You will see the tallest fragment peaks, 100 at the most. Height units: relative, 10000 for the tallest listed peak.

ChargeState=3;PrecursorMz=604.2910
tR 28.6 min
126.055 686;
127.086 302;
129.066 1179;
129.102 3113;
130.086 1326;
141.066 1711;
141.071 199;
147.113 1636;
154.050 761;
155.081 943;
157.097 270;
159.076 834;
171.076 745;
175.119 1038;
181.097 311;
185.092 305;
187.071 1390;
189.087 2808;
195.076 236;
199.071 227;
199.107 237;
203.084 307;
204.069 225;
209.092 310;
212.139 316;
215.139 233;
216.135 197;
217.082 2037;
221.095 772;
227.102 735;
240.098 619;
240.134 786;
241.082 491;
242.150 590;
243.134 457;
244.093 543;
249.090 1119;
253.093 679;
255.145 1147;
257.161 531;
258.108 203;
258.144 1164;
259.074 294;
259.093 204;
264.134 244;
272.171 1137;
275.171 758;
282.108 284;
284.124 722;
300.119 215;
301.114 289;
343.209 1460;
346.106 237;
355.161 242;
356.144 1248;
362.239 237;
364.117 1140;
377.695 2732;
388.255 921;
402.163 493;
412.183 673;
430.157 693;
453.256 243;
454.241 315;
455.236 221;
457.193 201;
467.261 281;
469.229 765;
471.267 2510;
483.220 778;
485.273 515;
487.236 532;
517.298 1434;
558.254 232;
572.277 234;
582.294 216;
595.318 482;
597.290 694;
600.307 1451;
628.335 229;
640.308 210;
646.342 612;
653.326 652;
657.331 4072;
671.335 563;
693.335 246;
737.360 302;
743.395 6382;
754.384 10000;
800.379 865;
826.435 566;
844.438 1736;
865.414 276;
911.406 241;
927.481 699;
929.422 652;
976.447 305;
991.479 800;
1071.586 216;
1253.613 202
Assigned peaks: 175.12 is y1; 272.17 is y2; 343.21 is y3; 471.27 is y4; 600.31 is y5; 657.33 is y6; 754.38 is y7; 377.70 is y7^2; 1253.61 is y11; 187.07 is b2; 301.11 is b3; 430.16 is b4; 558.25 is b5; 671.34 is b6; 800.38 is b7; 929.42 is b8; 255.15 is y2-NH3; 453.26 is y4-H2O; 454.24 is y4-NH3; 582.29 is y5-H2O; 640.31 is y6-NH3; 737.36 is y7-NH3; 865.41 is y8-NH3; 653.33 is b6-H2O; 911.41 is b8-H2O; 159.08 is a2; 402.16 is a4; 284.12 is int PGE; 355.16 is int EQP; 412.18 is int EQPG; 483.22 is int PGEQA; 485.27 is int NEKL
Best candidate: ADNEKLEEQPGEQAPR
Probability correct: 99%
Alternatives: none found
Mods: none
Theoretical neutral mass: 1809.8493 Da
Precursor error: +1.0 ppm
Bonds covered: 14 of 15
Precursor neutral mass: 1809.851 Da

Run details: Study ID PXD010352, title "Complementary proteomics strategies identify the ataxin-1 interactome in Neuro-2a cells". Sample organism: Mus musculus. Sample details: strain: Neuro-2a; material: cell lysate pulldown; genotype: GFP-ataxin-1[85Q] expression; treatment: arsenite; dose: 300 uM; time: 1 h arsenite after 24 h transfection; extract: GFP-trap pulldown. The digesting enzyme was trypsin. Spectrometer: Q Exactive.